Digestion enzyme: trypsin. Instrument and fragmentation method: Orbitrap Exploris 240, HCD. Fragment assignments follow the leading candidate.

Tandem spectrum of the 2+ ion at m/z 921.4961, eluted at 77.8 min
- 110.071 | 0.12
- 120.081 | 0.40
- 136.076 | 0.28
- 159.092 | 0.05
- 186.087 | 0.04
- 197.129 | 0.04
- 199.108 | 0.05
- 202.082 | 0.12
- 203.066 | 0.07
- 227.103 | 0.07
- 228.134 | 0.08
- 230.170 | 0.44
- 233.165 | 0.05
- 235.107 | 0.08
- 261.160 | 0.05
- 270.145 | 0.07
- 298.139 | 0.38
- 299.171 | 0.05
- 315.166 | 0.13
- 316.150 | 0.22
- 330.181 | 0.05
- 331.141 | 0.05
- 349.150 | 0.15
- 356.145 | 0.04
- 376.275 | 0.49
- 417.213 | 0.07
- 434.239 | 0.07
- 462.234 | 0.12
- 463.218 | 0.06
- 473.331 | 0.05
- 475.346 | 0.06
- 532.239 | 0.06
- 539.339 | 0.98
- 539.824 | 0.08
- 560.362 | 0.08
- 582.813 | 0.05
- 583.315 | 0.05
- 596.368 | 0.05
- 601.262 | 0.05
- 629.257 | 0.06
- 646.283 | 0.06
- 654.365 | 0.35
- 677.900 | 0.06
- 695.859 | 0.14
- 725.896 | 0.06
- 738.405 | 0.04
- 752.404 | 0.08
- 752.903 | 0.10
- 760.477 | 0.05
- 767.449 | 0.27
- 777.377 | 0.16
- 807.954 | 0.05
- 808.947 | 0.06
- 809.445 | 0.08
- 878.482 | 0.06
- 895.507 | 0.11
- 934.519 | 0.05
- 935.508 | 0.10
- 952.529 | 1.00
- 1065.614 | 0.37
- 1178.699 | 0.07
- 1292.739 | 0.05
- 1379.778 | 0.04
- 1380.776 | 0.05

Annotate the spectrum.
| m/z | ion |
|---|---|
| 376.275 | y1 +K[+229.1629] |
| 539.339 | y2 +Y |
| 654.365 | y3 +D |
| 767.449 | y4 +L |
| 895.507 | y5 +Q |
| 952.529 | y6 +G |
| 1065.614 | y7 +I |
| 1178.699 | y8 +L |
| 1292.739 | y9 +N |
| 1379.778 | y10 +S |
| 203.066 | b2 +DS |
| 316.150 | b3 +I |
| 463.218 | b4 +F |
| 777.377 | b7 +SNL |
| 878.482 | y5-NH3 |
| 934.519 | y6-H2O |
| 935.508 | y6-NH3 |
| 298.139 | b3-H2O |
| 532.239 | b5-H2O |
| 646.283 | b6-H2O |
| 186.087 | int(GQ) |
| 202.082 | int(SN) |
| 228.134 | int(NL) |
| 233.165 | int(IF-CO) |
| 235.107 | int(FS) |
| 261.160 | int(IF) |
| 299.171 | int(IGQ) |
| 315.166 | int(SNL) |
| 331.141 | int(FSN-H2O) |
| 349.150 | int(FSN) |
| 462.234 | int(IFSN) |
| 120.081 | imm(F) |
| 136.076 | imm(Y) |
| 230.170 | intact tag |
| 1380.776 | y10+i |

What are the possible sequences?
DSIFSNLIGQLDYK[+229.1629] (99%)

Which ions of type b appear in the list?
b2, b3, b4 and b7.

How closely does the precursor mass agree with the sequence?
Theory gives m/z 921.4960; the error is then +0.2 ppm.